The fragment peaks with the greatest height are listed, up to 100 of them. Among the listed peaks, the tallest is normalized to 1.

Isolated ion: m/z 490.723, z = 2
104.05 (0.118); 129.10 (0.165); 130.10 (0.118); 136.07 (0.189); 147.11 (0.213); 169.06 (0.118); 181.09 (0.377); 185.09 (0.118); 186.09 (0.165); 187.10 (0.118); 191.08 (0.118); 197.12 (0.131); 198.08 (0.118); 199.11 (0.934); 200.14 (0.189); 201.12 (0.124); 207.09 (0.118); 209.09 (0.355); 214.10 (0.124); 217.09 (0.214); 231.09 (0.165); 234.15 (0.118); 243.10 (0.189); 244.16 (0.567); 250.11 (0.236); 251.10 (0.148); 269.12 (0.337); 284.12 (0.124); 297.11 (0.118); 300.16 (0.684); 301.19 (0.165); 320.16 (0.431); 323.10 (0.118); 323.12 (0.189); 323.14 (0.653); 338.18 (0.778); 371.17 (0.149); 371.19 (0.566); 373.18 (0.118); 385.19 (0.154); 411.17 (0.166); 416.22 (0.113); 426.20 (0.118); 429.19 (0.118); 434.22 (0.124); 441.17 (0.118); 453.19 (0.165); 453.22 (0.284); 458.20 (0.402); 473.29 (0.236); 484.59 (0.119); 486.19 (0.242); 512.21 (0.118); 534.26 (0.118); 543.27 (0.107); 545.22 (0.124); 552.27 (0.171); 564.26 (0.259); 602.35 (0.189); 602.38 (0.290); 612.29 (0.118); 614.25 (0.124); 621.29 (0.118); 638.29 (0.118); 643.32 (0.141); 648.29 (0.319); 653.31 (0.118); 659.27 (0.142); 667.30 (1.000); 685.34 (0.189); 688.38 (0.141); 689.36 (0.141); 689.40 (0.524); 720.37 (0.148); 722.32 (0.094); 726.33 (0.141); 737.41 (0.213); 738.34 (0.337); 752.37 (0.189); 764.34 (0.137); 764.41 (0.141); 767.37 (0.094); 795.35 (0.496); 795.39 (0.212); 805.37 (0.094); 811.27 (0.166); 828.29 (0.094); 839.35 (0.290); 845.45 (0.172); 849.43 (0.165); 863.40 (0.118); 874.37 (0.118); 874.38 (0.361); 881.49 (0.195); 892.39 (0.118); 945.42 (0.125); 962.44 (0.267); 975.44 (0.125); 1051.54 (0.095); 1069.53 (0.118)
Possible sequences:
1. ANGADVDYR, probability 0.99
Formula: C40H61N13O16; Bonds covered: 6 of 8; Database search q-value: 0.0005
What each peak is: y2+ +YR (338.18) | y3+ +D (453.22) | y4+ +V (552.27) | y5+ +D (667.30) | y6+ +A (738.34) | y7+ +G (795.35) | b2+ +AN (186.09) | b3+ +G (243.10) | y4-H2O+ (534.26) | y8-NH3+ (892.39) | b2-NH3+ (169.06) | b4-NH3+ (297.11)

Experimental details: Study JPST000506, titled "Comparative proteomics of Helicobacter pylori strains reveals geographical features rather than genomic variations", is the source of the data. Conditions of this sample: organism: Helicobacter pylori. Digestion was done with trypsin.